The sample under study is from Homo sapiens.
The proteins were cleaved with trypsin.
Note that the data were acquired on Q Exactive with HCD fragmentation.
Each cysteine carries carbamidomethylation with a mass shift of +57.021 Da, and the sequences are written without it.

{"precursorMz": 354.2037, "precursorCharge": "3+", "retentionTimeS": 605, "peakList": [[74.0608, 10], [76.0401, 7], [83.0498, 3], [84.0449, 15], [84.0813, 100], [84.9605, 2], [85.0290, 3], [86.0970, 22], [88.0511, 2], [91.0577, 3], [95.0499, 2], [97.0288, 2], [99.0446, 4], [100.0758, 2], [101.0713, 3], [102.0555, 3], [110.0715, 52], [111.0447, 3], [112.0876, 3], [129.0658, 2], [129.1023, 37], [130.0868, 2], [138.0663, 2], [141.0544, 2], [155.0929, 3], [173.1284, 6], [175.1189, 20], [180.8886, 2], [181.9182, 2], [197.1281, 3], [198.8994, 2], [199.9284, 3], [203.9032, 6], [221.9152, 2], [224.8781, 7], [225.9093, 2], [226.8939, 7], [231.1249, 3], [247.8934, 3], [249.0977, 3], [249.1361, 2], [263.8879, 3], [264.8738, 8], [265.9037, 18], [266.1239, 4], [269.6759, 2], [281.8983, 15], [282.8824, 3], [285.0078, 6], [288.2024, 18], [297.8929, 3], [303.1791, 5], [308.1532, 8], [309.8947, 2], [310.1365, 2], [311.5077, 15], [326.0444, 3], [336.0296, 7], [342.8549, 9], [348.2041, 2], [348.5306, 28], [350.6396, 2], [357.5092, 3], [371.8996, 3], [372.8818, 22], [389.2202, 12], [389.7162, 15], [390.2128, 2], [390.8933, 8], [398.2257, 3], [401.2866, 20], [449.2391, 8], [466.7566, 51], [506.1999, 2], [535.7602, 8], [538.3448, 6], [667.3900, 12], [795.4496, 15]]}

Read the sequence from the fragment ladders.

The precursor m/z of 354.2037 at charge 3+ translates to a neutral mass of 1059.589 Da.

Stepping through the y ions from the C-terminus, beginning from water plus a proton (19.018):
y1 175.1189: +156.1011 = R
y2 288.2024: +113.0835 = L/I
y3 401.2866: +113.0842 = L/I
y4 538.3448: +137.0582 = H
y5 667.3900: +129.0452 = E
y6 795.4496: +128.0596 = Q
Delta (MH+ - last y): 265.15 = a gap, perhaps H + K

Partial sequence: [gap 265.15]QEHLLR. L is written for L/I.

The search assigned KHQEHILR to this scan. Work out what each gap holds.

265.15 = KH (calculated 265.154)
Peptide mass: 1059.594 Da (calculated).

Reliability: secure, 99%
Peak annotations: 175.1189 = y1 | 288.2024 = y2 | 401.2866 = y3 | 538.3448 = y4 | 269.6759 = y4(2+) | 667.3900 = y5 | 795.4496 = y6 | 398.2257 = y6(2+) | 466.7566 = y7(2+) | 311.5077 = y7(3+) | 389.2202 = y6-18(2+) | 389.7162 = y6-17(2+) | 249.1361 = b2-17 | 348.2041 = prec-18(3+) | 348.5306 = prec-17(3+) | 84.0449 = imm E-18 | 84.0813 = imm K-17 | 86.0970 = imm L/I | 101.0713 = imm Q | 102.0555 = imm E | 110.0715 = imm H | 112.0876 = imm R-17